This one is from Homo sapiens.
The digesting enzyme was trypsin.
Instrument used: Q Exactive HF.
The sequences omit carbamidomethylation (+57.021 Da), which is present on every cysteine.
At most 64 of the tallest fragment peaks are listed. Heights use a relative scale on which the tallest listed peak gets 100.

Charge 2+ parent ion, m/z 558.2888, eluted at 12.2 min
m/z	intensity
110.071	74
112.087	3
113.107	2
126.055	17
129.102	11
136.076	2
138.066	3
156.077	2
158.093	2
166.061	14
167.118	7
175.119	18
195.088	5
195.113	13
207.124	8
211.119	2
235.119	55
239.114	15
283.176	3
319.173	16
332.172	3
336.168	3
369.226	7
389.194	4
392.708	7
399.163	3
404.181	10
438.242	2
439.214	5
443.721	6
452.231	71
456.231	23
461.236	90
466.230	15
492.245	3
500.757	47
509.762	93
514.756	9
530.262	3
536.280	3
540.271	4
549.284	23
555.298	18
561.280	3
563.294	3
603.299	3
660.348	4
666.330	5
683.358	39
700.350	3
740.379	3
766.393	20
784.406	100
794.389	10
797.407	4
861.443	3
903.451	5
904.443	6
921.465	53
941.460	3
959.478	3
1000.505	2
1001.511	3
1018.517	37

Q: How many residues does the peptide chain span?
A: The peptide has 10 residues.

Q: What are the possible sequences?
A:
1. PPHTQVHGSR [very high]

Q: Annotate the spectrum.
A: 110.071 immonium H, 112.087 immonium R-NH3, 158.093 y(1)-NH3, 167.118 a(2), 175.119 y(1), 195.088 internal HG, 195.113 b(2), 207.124 internal PH-CO, 211.119 internal HT-CO, 235.119 internal PH, 239.114 internal HT, 319.173 y(3), 332.172 b(3), 336.168 internal PHT, 392.708 y(7)++, 452.231 y(8)-H2O++, 456.231 y(4), 461.236 y(8)++, 500.757 y(9)-H2O++, 509.762 y(9)++, 549.284 p-H2O++, 555.298 y(5), 561.280 b(5), 563.294 internal PHTQV, 660.348 b(6), 666.330 y(6)-NH3, 683.358 y(6), 700.350 internal PHTQVH, 766.393 y(7)-H2O, 784.406 y(7), 797.407 b(7), 903.451 y(8)-H2O, 904.443 y(8)-NH3, 921.465 y(8), 941.460 b(9), 1000.505 y(9)-H2O, 1001.511 y(9)-H2O iso1, 1018.517 y(9)